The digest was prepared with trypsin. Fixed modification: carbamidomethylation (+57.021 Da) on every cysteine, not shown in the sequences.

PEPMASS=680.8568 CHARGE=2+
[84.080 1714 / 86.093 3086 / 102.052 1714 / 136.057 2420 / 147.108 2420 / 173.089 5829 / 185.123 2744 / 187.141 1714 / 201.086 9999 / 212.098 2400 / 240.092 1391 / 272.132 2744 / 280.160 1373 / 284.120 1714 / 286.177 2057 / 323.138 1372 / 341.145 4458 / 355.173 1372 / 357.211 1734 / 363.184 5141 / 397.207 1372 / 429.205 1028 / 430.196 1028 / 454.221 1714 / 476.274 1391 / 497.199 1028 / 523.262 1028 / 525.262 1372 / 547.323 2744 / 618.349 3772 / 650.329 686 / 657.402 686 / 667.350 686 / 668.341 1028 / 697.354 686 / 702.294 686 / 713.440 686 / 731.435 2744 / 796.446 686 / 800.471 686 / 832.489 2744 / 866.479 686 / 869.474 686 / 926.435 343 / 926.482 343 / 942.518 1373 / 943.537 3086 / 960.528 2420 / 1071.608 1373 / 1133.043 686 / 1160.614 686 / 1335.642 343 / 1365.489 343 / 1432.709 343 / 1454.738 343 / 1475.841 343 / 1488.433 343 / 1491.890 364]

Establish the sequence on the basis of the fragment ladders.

The neutral mass is 1359.699 Da for the 2+ precursor at m/z 680.8568.

Reading the y ions from the C-terminus, with water plus a proton (19.018) as the start:
y1 147.108: +128.090 = K
y3 363.184: +216.076 = a gap that may be D + T, or E + S (this step gives no order)
y4 476.274: +113.090 = L/I
y5 547.323: +71.049 = A
y6 618.349: +71.026 = A
y7 731.435: +113.086 = L/I
y8 832.489: +101.054 = T
y9 960.528: +128.039 = Q
y11 1160.614: +200.086 = a gap that may be A + E (this step gives no order)
Between the last y ion and the whole peptide (MH+): 200.09 = a gap that may be A + E (this step gives no order)

From the N-terminus, the b series, with one proton (1.007) as its origin:
b2 201.086: +200.079 = a gap that may be A + E (this step gives no order)
b3 272.132: +71.046 = A

Between the cleavages of b 272.132 and y 960.528, by the precursor mass: 129.05 = E

From these steps alone: <gap 200.079>AEQTLAAL<gap 216.076>K. L stands for leucine or isoleucine, which have the same mass.

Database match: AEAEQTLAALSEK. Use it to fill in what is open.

- AE: calculated 200.080, observed 200.079
- SE: calculated 216.075, observed 216.076
Peptide mass: 1359.688 Da (calculated).

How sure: 99%
Peak annotations: imm(K-NH3) = 84.080, y1 = 147.108, a2 = 173.089, b2 = 201.086, b3 = 272.132, internal-TLA = 286.177, y7-H2O²⁺ = 357.211, y3 = 363.184, internal-AEQT = 430.196, y4 = 476.274, y5 = 547.323, y6 = 618.349, y7-H2O = 713.440, y7 = 731.435, y8 = 832.489, y9-H2O = 942.518, y9-NH3 = 943.537, y9 = 960.528, y10-H2O = 1071.608, y11 = 1160.614